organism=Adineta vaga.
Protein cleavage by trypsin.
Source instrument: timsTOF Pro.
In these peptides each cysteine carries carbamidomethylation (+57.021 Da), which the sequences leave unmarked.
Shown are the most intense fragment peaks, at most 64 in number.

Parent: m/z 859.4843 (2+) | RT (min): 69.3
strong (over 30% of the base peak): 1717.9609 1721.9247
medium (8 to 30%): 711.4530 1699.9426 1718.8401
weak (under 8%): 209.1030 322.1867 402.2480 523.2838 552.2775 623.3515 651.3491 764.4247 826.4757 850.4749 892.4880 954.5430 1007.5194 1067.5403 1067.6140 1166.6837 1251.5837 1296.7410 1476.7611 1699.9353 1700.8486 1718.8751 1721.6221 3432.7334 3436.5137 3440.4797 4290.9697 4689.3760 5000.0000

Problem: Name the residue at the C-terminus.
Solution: Residue: arginine (R).

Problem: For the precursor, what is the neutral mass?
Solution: 1716.954 Da, obtained as 2 × (m/z − 1.00728).

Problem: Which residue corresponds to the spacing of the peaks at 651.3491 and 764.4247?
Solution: gap=113.0756; residue=leucine or isoleucine (L/I); residue mass=113.0841

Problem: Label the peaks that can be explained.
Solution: 402.2480 [y3] | 711.4530 [y6] | 826.4757 [y7] | 954.5430 [y8] | 1067.6140 [y9] | 1166.6837 [y10] | 209.1030 [b2] | 322.1867 [b3] | 552.2775 [b5] | 651.3491 [b6] | 764.4247 [b7] | 892.4880 [b8] | 1007.5194 [b9] | 623.3515 [a6] | 850.4749 [precursor-H2O++] | 1717.9609 [precursor]

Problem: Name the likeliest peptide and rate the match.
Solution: HALTEVLQDPLVLNR, probability 99%

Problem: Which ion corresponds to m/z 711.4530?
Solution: m/z 711.4530 = y6; the last 6 residues (PLVLNR), charge 1+.